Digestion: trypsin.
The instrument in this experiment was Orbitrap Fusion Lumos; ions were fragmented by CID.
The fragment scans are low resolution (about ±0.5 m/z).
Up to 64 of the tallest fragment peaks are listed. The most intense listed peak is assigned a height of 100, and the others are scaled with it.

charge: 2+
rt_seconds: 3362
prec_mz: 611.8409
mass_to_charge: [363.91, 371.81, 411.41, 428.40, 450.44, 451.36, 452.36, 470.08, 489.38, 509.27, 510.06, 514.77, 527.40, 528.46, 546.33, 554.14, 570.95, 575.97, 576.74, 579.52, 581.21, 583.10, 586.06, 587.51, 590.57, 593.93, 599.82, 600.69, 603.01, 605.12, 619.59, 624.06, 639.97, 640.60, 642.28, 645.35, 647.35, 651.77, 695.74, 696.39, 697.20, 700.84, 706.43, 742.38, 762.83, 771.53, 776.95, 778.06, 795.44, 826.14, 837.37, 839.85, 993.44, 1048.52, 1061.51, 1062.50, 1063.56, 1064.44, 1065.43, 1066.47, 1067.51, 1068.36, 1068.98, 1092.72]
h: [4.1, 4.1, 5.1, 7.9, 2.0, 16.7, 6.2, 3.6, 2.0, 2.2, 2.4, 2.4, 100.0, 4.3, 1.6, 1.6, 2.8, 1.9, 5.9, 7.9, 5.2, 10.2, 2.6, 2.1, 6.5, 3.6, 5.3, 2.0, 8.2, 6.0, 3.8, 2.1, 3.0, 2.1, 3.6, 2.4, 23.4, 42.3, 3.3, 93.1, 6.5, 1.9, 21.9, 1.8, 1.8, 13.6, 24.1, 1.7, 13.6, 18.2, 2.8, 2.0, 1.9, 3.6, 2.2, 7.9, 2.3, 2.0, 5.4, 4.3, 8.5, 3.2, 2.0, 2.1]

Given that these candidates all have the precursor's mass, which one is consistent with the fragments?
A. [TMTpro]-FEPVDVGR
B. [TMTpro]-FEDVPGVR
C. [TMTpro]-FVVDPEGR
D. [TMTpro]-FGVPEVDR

B. The counts of b and y ions that match are 6 for A, 9 for B, 3 for C and 4 for D.

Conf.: very strong
Explained peaks:
527.40	y5
696.39	b3
771.53	y7
795.44	b4
603.01	precursor-H2O++
428.40	y4
697.20	b3 iso1
452.36	b1
528.46	y5 iso1